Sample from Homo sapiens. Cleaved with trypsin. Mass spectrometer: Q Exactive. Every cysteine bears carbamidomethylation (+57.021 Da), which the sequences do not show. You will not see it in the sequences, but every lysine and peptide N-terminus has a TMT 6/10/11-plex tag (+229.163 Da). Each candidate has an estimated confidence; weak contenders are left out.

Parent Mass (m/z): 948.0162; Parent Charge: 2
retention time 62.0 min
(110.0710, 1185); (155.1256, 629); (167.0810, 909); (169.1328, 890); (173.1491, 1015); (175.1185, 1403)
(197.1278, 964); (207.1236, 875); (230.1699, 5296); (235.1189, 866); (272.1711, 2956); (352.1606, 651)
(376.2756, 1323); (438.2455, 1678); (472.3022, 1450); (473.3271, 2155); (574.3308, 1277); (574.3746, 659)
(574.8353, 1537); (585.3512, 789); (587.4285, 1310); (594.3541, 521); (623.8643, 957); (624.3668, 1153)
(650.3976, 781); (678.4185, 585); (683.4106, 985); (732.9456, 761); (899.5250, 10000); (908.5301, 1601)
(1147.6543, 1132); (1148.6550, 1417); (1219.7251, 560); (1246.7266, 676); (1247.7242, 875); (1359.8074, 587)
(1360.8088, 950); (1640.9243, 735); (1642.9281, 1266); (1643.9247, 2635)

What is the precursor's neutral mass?
Taking the proton mass 1.00728 off the m/z and then multiplying by 2 gives 1894.018 Da.

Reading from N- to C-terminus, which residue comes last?
R = arginine.

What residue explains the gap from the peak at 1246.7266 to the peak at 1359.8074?
The difference is 113.0808, which corresponds to leucine or isoleucine (L/I), residue mass 113.0841.

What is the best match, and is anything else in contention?
KTQMAEVLPS(+79.97)PR 99%

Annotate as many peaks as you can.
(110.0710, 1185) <none>; (155.1256, 629) <none>; (167.0810, 909) <none>; (169.1328, 890) <none>; (173.1491, 1015) <none>; (175.1185, 1403) <y1>
(197.1278, 964) <none>; (207.1236, 875) <none>; (230.1699, 5296) <intact tag>; (235.1189, 866) <none>; (272.1711, 2956) <y2>; (352.1606, 651) <none>
(376.2756, 1323) <none>; (438.2455, 1678) <y4-H3PO4>; (472.3022, 1450) <none>; (473.3271, 2155) <none>; (574.3308, 1277) <b6^2+>; (574.3746, 659) <none>
(574.8353, 1537) <b6^2+ M+1>; (585.3512, 789) <none>; (587.4285, 1310) <b1>; (594.3541, 521) <none>; (623.8643, 957) <b7^2+>; (624.3668, 1153) <b7^2+ M+1>
(650.3976, 781) <y6-H3PO4>; (678.4185, 585) <none>; (683.4106, 985) <none>; (732.9456, 761) <none>; (899.5250, 10000) <none>; (908.5301, 1601) <none>
(1147.6543, 1132) <b6>; (1148.6550, 1417) <b6 M+1>; (1219.7251, 560) <none>; (1246.7266, 676) <b7>; (1247.7242, 875) <b7 M+1>; (1359.8074, 587) <b8>
(1360.8088, 950) <b8 M+1>; (1640.9243, 735) <none>; (1642.9281, 1266) <none>; (1643.9247, 2635) <none>